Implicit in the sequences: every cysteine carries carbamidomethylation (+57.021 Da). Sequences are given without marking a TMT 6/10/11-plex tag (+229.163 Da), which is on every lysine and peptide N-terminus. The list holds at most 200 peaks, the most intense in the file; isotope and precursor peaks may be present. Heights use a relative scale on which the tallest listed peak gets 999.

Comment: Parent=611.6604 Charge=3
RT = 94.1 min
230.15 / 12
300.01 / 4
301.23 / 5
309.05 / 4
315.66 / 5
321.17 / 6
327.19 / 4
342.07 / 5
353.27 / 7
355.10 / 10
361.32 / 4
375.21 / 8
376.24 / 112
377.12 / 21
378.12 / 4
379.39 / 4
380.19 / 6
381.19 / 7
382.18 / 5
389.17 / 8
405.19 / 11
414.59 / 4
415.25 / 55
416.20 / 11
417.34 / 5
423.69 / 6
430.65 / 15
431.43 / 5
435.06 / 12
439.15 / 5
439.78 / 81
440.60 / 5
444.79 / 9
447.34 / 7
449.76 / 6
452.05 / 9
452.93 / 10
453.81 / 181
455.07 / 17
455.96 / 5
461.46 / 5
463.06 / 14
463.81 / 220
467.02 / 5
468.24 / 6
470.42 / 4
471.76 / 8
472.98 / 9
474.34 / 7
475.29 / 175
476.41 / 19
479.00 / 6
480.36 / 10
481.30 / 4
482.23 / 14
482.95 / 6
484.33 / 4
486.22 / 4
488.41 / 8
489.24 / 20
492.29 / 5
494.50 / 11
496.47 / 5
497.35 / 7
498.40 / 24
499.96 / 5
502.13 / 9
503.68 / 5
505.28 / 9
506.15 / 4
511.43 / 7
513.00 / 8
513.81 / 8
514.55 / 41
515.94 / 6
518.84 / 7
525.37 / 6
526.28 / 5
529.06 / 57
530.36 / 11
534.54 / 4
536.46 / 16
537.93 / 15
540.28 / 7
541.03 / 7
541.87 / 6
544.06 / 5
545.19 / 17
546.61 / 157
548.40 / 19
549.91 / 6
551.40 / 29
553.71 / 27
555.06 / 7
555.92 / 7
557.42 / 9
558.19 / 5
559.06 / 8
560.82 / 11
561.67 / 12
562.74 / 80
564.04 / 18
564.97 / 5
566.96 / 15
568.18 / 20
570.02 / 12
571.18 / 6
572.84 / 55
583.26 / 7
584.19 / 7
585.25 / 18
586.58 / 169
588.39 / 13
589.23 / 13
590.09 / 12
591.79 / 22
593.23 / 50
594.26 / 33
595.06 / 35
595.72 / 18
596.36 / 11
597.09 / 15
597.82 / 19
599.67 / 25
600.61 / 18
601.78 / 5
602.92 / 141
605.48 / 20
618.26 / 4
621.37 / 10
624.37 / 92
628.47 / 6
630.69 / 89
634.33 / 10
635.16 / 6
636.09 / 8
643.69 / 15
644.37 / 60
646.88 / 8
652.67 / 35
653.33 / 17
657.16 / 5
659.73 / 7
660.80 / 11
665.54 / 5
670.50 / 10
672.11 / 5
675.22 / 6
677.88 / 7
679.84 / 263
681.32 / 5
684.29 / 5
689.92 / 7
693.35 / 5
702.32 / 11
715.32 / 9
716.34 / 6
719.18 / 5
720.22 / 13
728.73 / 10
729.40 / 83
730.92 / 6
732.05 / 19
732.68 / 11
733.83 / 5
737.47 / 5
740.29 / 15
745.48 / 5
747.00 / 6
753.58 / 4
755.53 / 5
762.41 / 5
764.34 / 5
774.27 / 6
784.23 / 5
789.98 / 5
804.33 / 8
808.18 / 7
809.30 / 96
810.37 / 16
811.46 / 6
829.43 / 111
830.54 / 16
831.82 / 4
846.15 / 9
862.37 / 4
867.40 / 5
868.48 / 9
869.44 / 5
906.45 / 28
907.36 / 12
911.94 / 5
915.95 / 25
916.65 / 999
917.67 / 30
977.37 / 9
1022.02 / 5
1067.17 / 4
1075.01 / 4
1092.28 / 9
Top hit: ADLGPGS(ph)PPWAVK
How sure: very high
Monoisotopic mass: 1831.9639 Da | Error: -2.5 ppm | Backbone bonds with an ion: 7 of 12 | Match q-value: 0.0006 | From protein: Protein KRBA1 (KRBA1, A5PL33) | Protein positions: 247-259 | Species: Homo sapiens
Interpreted peaks: y_1 +K (376.24), y_2 +V (475.29), y_5 +PWA (829.43), y_5^2 (415.25), y_6^2 +P (463.81), y_9^2 +PGS(ph) (624.37), y_10^2 +G (652.67), b_9^2 (551.40), b_11^2 +WA (679.84), b_12^2 +V (729.40), y_7-98^2 (498.40), b_7-98 (809.30), b_8-98 (906.45), b_8-98^2 (453.81), b_11-98^2 (630.69), y_1 13C (377.12), y_2 13C (476.41), b_7-98 13C (810.37), y_5 13C (830.54)

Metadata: The sample material stems from Homo sapiens. Conditions of this sample: strain: HEK293T; material: cells; extract: phosphopeptide enrichment (Fe-NTA); fraction: 1. The proteins were cleaved with trypsin. Mass spectrometer: Orbitrap Fusion Lumos. Fragmentation method: CID. Fragment tolerance: 0.5 m/z.